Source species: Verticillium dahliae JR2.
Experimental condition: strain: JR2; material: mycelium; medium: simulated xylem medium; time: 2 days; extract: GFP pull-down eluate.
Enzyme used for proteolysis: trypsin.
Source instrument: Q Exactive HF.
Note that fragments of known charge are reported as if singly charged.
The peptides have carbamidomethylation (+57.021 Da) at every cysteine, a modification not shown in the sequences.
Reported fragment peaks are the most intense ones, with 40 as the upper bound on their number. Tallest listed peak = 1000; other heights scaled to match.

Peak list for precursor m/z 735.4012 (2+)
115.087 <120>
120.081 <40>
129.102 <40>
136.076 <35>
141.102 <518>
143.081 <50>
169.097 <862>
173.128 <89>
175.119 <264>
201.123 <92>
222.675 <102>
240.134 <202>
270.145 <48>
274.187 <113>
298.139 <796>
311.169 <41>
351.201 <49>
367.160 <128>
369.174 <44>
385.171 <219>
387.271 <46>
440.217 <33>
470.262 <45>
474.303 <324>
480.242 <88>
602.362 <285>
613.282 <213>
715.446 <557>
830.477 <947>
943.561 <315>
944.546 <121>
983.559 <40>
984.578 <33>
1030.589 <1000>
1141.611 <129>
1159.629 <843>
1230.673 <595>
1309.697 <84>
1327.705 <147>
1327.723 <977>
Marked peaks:
mz,ion
175.119,y1+ +R
274.187,y2+ +V
387.271,y3+ +L
474.303,y4+ +S
602.362,y5+ +Q
715.446,y6+ +L
830.477,y7+ +D
943.561,y8+ +L
1030.589,y9+ +S
1159.629,y10+ +E
1230.673,y11+ +A
1327.723,y12+ +P
143.081,b2+ +AA
240.134,b3+ +P
311.169,b4+ +A
440.217,b5+ +E
1141.611,y10-H2O+
115.087,a2+
141.102,internal AP-CO
169.097,internal AP
173.128,internal SL-CO
201.123,internal SL
298.139,internal PAE
369.174,internal APAE
385.171,internal PAES
470.262,internal LDLQ
613.282,internal PAESLD
Putative peptide: AAPAESLDLQSLVR
Conf.: near certain
Also possible: none found
PTMs: none
Formula: C63H108N18O22
Mass error: -0.5 ppm
Share of listed intensity explained: 91%
Bonds covered: 12 of 13
Neutral mass: 1468.788 Da